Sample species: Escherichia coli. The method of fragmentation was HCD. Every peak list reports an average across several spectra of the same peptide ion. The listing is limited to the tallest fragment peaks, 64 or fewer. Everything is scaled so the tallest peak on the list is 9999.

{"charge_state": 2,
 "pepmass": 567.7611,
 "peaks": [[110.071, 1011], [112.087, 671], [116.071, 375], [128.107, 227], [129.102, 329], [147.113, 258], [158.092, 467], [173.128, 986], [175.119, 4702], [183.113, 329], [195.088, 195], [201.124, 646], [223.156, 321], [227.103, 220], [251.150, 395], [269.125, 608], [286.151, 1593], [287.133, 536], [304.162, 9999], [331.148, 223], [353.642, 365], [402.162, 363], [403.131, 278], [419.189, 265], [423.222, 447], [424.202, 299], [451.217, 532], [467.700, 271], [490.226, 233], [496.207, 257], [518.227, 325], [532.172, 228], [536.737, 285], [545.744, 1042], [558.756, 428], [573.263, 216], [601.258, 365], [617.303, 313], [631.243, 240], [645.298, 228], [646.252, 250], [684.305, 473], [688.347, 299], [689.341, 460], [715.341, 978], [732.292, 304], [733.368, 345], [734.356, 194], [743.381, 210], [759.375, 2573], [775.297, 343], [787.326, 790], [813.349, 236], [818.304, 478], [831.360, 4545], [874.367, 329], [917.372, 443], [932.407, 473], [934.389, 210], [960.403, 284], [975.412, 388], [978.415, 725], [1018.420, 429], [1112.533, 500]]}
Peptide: VTVEGHADER and a sodium ion in place of a proton (+21.982 Da), position not fixed by the fragments
Chance of being right: 99%
Protein's organism: Escherichia coli
Explained peaks:
| m/z | ion |
|---|---|
| 304.162 | y2 |
| 175.119 | y1 |
| 831.360 | b8 |
| 286.151 | y2-18 |
| 110.071 | imm. H |
| 173.128 | a2 |
| 112.087 | imm. R-17 |
| 201.124 | b2 |
| 287.133 | y2-17 |
| 451.217 | b4 |
| 818.304 | y7-17 |
| 684.305 | y6 |
| 932.407 | a9 |
| 158.092 | y1-17 |
| 423.222 | a4 |
| 917.372 | y8-17 |
| 1018.420 | y9-17 |
| 558.756 | p-18^2+ |
| 402.162 | y3-17 |
| 183.113 | b2-18 |
| 518.227 | y9^2+ |
| 617.303 | a6 |
| 960.403 | b9 |
| 467.700 | y8^2+ |
| 419.189 | y3 |
| 813.349 | b8-18 |
| 490.226 | y4 |
| 645.298 | b6 |
| 195.088 | int(GH) |